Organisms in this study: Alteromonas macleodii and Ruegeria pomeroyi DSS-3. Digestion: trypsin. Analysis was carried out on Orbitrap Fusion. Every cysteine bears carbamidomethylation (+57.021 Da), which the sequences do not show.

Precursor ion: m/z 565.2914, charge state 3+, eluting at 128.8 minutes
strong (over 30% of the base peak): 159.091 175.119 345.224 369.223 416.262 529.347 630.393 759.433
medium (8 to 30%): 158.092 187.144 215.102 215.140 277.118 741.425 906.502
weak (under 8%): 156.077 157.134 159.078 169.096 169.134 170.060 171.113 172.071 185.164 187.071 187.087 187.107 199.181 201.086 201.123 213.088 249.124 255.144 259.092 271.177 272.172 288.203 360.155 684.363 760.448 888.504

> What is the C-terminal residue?
That is arginine (R).

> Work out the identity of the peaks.
158.092 [y1-NH3+], 159.078 [int. GT], 171.113 [int. GL], 172.071 [int. NG], 175.119 [y1+], 187.107 [a2+], 187.144 [int. TI-CO], 215.102 [b2+], 215.140 [int. TI], 249.124 [int. FE-CO], 271.177 [y2-NH3+], 277.118 [int. FE], 288.203 [y2+], 345.224 [y3+], 416.262 [y4+], 529.347 [y5+], 630.393 [y6+], 741.425 [y7-H2O+], 759.433 [y7+], 906.502 [y8+]

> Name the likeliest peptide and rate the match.
VDMNGTGLFETIAGLR
Posterior probability: 99%
Lower-ranked matches: nothing close

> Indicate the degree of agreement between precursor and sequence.
Referenced to the computed m/z of 565.2908, the error is +1.1 ppm.

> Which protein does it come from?
Major tail protein, TP901-1 family (SPO2257, Q5LR73, Ruegeria pomeroyi), residues 13 to 28.